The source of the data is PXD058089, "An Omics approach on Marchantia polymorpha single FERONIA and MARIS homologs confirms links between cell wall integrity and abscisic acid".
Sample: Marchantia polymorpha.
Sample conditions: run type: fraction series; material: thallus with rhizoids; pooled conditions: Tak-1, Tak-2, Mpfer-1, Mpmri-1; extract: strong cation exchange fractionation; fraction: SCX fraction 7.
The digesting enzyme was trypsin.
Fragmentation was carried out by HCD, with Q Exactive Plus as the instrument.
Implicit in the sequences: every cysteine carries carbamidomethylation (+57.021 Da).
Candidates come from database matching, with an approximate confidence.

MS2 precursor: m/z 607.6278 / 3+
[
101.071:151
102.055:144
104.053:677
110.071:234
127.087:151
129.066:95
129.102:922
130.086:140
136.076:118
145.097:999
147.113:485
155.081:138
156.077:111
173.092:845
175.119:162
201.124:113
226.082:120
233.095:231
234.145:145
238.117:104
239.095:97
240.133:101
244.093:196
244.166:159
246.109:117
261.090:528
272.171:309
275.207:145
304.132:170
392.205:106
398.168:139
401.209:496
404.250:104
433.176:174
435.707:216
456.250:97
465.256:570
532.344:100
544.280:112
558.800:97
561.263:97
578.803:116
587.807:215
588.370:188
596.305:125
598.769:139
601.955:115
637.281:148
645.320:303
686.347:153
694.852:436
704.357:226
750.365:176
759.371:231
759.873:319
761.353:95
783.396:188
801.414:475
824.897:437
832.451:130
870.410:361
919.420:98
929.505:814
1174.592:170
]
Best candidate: TAMEVDSGTPGGADKEKK - 99%
Elemental formula: C74H125N21O30S
Mass error: -0.3 ppm
Matched intensity: 67%
Backbone bonds with an ion: 11 of 17
Protein match: H/ACA ribonucleoprotein complex subunit 2 (AXG93_1962s1750, A0A176WDK1)
Position in protein: 2-19
Taxon: Marchantia polymorpha
Stretches of unproven order: T1-A2, S7-T9, G11-D14
Identified fragments: a2 (145.097), y1-H2O (129.102), b2 (173.092), y9 (929.505), immonium M (104.053), y9(2+) (465.256), int ME (261.090), y1 (147.113), y16(2+) (824.897), y14(2+) (694.852), y15(2+) M+1 (759.873), y13(2+) (645.320), int ME-CO (233.095), y15(2+) (759.371), y12(2+) (587.807), int GAD (244.093), y15-H2O(2+) (750.365), b4 (433.176), b3 (304.132), y14-NH3(2+) (686.347), int GA-CO (101.071), y2 (275.207), immonium E (102.055), y1-NH3 (130.086), int PGGAD (398.168), b2-H2O (155.081), y8 (832.451), int SGT (246.109), y12-H2O(2+) (578.803), prec-NH3(3+) (601.955), y3 (404.250), y4 (532.344), y9-H2O(2+) (456.250), int GA (129.066)